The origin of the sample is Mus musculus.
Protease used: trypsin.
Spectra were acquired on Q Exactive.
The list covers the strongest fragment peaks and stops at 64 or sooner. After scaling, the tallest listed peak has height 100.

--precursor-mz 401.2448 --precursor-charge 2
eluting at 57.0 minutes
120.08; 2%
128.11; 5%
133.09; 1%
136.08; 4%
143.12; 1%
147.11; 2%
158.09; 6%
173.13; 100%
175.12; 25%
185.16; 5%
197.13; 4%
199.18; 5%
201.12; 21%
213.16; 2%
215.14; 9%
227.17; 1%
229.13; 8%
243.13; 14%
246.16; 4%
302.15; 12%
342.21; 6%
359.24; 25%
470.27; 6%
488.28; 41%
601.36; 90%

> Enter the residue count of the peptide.
It contains 7 residues.

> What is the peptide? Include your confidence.
SLLELAR
Probability: 99%

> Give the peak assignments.
173.13 -> a2; 601.36 -> y5; 488.28 -> y4; 359.24 -> y3; 175.12 -> y1; 201.12 -> b2; 243.13 -> int LE; 215.14 -> int LE-CO; 229.13 -> y2-NH3; 470.27 -> y4-H2O; 342.21 -> y3-NH3; 158.09 -> y1-NH3; 199.18 -> int LL-CO; 246.16 -> y2; 227.17 -> int LL